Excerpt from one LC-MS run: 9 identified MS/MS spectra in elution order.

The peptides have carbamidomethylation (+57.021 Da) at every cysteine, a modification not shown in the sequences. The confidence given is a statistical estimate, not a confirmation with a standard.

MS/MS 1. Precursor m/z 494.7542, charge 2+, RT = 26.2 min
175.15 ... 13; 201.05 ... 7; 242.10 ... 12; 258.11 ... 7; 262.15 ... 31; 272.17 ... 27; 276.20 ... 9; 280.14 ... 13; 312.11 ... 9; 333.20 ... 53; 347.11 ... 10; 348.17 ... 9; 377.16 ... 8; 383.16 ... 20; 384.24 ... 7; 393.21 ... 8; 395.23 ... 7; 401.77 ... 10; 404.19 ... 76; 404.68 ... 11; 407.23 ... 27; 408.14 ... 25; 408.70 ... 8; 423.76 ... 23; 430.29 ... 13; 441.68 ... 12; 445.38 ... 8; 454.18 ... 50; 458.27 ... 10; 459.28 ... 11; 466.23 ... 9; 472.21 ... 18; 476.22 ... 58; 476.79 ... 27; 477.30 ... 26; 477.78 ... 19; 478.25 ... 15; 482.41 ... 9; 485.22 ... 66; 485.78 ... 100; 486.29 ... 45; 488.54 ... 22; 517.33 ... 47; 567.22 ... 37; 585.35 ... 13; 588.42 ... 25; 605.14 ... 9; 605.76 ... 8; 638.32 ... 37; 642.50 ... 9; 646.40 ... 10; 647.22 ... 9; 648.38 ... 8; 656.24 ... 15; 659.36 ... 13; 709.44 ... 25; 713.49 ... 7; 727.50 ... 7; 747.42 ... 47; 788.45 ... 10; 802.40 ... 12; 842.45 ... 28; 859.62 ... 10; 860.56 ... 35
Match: EAEAALAASR
How sure: 0.99
Not ruled out: nothing close
Mods: none | Chemical formula: C40H69N13O16 | Precursor mass error: -4.7 ppm | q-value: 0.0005
Annotation: 175.15 y1; 262.15 y2; 333.20 y3; 404.19 y4; 517.33 y5; 588.42 y6; 659.36 y7; 788.45 y8; 859.62 y9; 430.29 y9++; 201.05 b2; 472.21 b5; 585.35 b6; 727.50 b8; 842.45 y9-NH3; 312.11 b3-H2O; 383.16 b4-H2O; 454.18 b5-H2O; 638.32 b7-H2O; 709.44 b8-H2O; 485.78 parent-H2O++; 384.24 b4-H2O isotope

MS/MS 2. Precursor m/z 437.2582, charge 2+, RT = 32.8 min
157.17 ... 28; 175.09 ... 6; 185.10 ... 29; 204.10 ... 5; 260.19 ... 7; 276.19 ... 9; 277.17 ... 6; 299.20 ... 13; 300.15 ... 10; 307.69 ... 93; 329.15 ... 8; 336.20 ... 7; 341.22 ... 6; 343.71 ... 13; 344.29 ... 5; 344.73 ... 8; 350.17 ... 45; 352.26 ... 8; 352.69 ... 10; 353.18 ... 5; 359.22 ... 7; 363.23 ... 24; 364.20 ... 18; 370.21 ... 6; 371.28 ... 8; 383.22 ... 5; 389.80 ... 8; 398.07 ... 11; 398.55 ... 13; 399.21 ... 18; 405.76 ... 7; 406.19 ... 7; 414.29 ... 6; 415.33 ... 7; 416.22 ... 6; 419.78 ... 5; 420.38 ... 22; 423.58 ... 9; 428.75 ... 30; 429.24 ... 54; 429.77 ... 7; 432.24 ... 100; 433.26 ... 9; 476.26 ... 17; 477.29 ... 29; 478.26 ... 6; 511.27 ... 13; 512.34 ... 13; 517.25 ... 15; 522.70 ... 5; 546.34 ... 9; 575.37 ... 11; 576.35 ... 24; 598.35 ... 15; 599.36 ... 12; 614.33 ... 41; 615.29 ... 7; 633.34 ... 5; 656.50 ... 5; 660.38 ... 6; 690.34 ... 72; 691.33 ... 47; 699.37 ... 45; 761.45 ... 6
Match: LGQVISTR
How sure: 0.98
Not ruled out: nothing close
Mods: none | Chemical formula: C37H68N12O12 | Precursor mass error: -7.0 ppm | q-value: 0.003
Annotation: 175.09 y1; 276.19 y2; 363.23 y3; 476.26 y4; 575.37 y5; 352.26 y6++; 299.20 b3; 511.27 b5; 598.35 b6; 699.37 b7; 157.17 y1-H2O; 370.21 a4; 429.24 parent-NH3++

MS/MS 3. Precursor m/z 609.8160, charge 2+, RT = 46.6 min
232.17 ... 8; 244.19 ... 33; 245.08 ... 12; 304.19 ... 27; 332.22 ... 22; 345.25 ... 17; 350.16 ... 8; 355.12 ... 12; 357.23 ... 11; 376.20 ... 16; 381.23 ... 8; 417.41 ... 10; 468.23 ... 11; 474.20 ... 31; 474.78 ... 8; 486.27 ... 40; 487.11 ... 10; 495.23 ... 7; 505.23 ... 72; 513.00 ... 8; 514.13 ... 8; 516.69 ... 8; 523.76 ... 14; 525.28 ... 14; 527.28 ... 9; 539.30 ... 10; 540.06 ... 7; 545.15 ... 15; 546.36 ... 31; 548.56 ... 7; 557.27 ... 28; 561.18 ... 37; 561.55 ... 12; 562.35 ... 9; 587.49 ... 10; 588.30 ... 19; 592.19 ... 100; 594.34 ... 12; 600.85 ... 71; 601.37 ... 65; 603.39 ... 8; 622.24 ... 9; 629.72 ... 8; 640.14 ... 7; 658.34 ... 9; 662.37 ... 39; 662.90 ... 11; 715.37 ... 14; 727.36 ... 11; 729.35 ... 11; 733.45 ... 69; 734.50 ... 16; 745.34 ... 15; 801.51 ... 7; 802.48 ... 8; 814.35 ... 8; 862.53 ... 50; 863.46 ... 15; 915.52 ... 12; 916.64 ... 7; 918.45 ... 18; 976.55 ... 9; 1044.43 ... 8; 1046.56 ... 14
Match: TAALEATSGIER
How sure: 0.99
Not ruled out: nothing close
Mods: none | Chemical formula: C50H87N15O20 | Precursor mass error: -6.3 ppm | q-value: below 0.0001
Annotation: 304.19 y2; 474.20 y4; 561.18 y5; 662.37 y6; 733.45 y7; 862.53 y8; 1046.56 y10; 523.76 y10++; 244.19 b3; 357.23 b4; 486.27 b5; 557.27 b6; 658.34 b7; 745.34 b8; 802.48 b9; 915.52 b10; 1044.43 b11; 715.37 y7-H2O; 468.23 b5-H2O; 539.30 b6-H2O; 727.36 b8-H2O; 600.85 parent-H2O++; 487.11 b5 isotope; 734.50 y7 isotope; 863.46 y8 isotope; 916.64 b10 isotope

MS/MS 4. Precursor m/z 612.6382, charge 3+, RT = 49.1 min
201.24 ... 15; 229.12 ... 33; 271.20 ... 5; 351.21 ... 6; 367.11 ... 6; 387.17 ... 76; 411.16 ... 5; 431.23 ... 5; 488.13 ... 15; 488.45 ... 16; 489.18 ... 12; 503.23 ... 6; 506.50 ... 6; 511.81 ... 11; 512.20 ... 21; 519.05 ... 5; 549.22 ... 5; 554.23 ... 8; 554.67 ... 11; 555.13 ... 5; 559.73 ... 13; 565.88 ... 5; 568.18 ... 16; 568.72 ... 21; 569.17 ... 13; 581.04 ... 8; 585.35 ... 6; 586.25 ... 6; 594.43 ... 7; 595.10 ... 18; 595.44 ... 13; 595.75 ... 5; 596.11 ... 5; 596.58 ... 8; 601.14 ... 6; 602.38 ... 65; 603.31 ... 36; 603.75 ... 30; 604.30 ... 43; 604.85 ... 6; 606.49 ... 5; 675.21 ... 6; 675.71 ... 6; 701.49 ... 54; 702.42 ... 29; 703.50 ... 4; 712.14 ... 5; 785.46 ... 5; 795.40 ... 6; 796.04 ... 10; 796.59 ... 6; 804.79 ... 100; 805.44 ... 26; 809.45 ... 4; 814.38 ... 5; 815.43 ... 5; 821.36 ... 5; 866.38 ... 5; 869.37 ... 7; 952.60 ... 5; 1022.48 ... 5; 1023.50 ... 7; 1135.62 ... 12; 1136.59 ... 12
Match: VEYDKGQSDIVNGGNIK
How sure: 0.99
Not ruled out: nothing close
Mods: none | Chemical formula: C78H126N22O29 | Precursor mass error: -7.3 ppm | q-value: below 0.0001
Annotation: 431.23 y4; 488.45 y5; 602.38 y6; 701.49 y7; 804.79 y15++; 229.12 b2; 1022.48 b9; 512.20 b9++; 1135.62 b10; 568.72 b10++; 585.35 y6-NH3; 201.24 a2; 702.42 y7 isotope

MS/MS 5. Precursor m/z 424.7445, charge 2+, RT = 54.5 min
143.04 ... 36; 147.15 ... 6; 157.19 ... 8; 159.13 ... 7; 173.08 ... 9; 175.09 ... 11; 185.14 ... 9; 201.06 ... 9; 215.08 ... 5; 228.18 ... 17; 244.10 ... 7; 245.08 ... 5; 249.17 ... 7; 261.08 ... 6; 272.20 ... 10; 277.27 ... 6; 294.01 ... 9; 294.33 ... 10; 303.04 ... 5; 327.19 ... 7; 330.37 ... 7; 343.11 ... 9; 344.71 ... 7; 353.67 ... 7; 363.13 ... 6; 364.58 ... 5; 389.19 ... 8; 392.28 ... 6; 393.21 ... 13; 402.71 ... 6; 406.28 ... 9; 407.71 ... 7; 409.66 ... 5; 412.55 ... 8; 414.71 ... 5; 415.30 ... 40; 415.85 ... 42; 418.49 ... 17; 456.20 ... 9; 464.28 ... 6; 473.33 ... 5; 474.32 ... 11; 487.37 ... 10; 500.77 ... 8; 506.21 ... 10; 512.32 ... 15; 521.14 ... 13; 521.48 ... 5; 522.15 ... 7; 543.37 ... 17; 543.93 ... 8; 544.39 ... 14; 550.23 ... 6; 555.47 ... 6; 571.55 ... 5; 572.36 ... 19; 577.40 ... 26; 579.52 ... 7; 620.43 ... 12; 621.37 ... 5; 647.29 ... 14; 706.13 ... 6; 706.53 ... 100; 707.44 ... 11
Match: AAEALVFK
How sure: 0.99
Not ruled out: nothing close
Mods: none | Chemical formula: C40H65N9O11 | Precursor mass error: -7.0 ppm | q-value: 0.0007
Annotation: 147.15 y1; 294.33 y2; 393.21 y3; 506.21 y4; 577.40 y5; 706.53 y6; 389.19 y7++; 143.04 b2; 272.20 b3; 343.11 b4; 456.20 b5; 555.47 b6; 244.10 a3; 415.85 parent-H2O++; 707.44 y6 isotope

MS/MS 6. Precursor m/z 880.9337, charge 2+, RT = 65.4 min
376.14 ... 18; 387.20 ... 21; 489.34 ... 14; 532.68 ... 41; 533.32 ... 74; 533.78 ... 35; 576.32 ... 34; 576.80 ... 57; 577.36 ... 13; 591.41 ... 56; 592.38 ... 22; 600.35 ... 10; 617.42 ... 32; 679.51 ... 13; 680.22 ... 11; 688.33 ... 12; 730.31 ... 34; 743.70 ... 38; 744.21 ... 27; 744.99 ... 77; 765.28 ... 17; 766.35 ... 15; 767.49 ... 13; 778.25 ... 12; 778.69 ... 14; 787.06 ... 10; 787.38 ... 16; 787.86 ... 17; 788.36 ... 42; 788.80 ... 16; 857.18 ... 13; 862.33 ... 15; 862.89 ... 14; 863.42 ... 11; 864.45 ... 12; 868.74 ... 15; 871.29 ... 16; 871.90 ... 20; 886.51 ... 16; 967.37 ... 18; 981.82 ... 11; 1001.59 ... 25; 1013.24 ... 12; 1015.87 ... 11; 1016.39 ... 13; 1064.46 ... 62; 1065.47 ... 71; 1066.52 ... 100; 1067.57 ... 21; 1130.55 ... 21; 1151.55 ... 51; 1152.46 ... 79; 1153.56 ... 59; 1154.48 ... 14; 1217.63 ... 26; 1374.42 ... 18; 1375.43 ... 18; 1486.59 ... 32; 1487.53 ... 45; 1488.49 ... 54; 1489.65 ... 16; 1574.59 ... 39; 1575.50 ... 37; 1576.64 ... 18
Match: EQASQSEDGVLQLTQK
How sure: 0.90
Not ruled out: nothing close
Mods: none | Chemical formula: C72H121N21O30 | Precursor mass error: -3.4 ppm | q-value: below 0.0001
Annotation: 376.14 y3; 489.34 y4; 617.42 y5; 730.31 y6; 886.51 y8; 1001.59 y9; 1130.55 y10; 1217.63 y11; 1486.59 b14; 857.18 b8-H2O; 600.35 y5-NH3 or y11-H2O++; 871.90 parent-H2O++

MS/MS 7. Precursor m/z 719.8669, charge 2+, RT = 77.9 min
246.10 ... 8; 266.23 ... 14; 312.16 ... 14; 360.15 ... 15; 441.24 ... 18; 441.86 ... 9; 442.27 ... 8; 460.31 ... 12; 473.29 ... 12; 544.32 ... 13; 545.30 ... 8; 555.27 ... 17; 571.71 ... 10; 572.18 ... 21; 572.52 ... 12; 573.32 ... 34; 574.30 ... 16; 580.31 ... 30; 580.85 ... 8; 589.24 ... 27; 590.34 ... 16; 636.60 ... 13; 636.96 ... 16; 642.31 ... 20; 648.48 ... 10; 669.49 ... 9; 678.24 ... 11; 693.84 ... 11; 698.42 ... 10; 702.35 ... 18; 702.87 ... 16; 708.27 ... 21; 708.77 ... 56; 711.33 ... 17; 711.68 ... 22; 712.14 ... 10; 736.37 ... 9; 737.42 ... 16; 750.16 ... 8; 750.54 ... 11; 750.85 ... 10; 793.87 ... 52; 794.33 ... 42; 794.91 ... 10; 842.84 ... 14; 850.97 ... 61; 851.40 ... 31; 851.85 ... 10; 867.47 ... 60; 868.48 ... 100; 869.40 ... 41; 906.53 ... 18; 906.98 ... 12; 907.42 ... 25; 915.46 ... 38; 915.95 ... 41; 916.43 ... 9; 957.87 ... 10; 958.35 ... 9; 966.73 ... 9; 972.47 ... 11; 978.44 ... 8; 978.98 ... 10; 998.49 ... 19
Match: MLDLVPTDIHER
How sure: 0.90
Not ruled out: nothing close
Mods: none | Chemical formula: C62H103N17O20S | Precursor mass error: -6.5 ppm | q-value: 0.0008
Annotation: 441.24 y3; 867.47 y7; 360.15 b3; 473.29 b4; 572.18 b5; 998.49 b9; 544.32 a5; 669.49 b6 or y5

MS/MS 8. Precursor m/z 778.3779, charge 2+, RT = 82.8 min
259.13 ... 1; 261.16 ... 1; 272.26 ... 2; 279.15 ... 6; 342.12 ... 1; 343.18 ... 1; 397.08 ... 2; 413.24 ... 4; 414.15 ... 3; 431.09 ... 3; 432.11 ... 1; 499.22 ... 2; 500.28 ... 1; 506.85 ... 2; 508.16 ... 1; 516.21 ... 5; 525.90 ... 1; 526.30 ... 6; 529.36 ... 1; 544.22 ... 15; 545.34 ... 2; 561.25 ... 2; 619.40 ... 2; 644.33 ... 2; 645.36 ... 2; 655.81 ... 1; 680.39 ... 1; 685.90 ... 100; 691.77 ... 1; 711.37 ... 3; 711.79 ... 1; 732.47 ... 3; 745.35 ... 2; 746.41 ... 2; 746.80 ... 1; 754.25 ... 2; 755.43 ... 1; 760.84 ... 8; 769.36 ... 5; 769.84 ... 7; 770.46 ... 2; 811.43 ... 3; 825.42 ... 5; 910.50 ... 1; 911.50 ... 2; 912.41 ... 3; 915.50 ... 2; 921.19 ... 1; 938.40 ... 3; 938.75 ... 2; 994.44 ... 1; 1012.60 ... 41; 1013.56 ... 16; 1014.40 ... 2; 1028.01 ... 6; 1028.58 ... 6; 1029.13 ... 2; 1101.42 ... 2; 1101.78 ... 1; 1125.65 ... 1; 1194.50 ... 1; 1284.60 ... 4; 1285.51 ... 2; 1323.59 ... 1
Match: GDEEIPGLTDGSIPR
How sure: 0.99
Not ruled out: nothing close
Mods: none | Chemical formula: C65H106N18O26 | Precursor mass error: -7.3 ppm | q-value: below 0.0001
Annotation: 1012.60 y10; 506.85 y10++; 431.09 b4; 544.22 b5; 811.43 b8; 912.41 b9; 1284.60 b13; 413.24 b4-H2O; 526.30 b5-H2O; 516.21 a5; 769.36 parent-H2O++; 432.11 b4 isotope; 545.34 b5 isotope; 1013.56 y10 isotope; 1285.51 b13 isotope

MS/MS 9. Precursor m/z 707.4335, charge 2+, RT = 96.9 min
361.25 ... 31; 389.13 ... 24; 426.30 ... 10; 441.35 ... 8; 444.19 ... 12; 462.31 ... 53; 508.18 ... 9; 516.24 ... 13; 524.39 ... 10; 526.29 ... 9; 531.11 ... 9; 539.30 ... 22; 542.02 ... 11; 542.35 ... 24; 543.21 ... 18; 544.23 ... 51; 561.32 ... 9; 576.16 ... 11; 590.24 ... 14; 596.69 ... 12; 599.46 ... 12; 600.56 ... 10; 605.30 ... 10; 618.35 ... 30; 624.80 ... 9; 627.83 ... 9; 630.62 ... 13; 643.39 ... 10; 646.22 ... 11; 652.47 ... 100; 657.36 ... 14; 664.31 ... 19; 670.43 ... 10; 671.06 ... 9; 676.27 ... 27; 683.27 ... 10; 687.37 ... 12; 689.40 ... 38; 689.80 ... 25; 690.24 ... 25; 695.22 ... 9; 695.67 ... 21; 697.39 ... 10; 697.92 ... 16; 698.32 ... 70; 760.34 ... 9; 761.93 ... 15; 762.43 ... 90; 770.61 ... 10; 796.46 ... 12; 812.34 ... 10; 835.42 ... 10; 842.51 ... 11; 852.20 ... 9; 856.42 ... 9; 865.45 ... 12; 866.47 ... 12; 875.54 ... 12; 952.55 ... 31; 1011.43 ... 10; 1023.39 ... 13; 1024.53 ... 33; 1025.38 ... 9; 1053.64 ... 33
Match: AIVLAALGSGVTTLK
How sure: 0.90
Not ruled out: nothing close
Mods: none | Chemical formula: C64H116N16O19 | Precursor mass error: -5.5 ppm | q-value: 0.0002
Annotation: 361.25 y3; 462.31 y4; 561.32 y5; 618.35 y6; 762.43 y8; 875.54 y9; 539.30 b6; 652.47 b7; 796.46 b9; 952.55 b11; 1053.64 b12; 687.37 y7-H2O; 698.32 parent-H2O++

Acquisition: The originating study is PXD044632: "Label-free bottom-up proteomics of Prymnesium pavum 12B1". The sample under study is from Prymnesium parvum. Sample conditions: strain: 12B1; material: lyophilized cell pellet; extract: tryptic peptides (urea/SDS lysate). Digestion was done with trypsin. Instrument = Orbitrap Fusion; fragmentation = CID. Expect fragment mass errors of up to 0.5 m/z.